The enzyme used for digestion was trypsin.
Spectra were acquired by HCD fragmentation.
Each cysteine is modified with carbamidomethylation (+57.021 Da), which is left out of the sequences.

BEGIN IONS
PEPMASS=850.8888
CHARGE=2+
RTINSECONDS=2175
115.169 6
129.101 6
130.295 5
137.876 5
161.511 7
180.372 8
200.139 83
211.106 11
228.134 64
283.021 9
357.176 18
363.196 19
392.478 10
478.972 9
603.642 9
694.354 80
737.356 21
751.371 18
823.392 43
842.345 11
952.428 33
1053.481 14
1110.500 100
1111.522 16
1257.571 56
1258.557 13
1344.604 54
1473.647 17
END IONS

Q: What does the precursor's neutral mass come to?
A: The calculation (m/z − 1.00728) × 2 returns 1699.763 Da.

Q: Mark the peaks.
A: 200.139 is a2+ | 211.106 is b2-NH3+ | 228.134 is b2+ | 357.176 is b3+ | 363.196 is y3+ | 694.354 is y6+ | 823.392 is y7+ | 952.428 is y8+ | 1053.481 is y9+ | 1110.500 is y10+ | 1257.571 is y11+ | 1344.604 is y12+ | 1473.647 is y13+

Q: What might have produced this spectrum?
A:
* NLQ(deam)SFGTEEPAYSTR (prob. 0.99)

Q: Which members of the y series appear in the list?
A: y3, y6, y7, y8, y9, y10, y11, y12 and y13.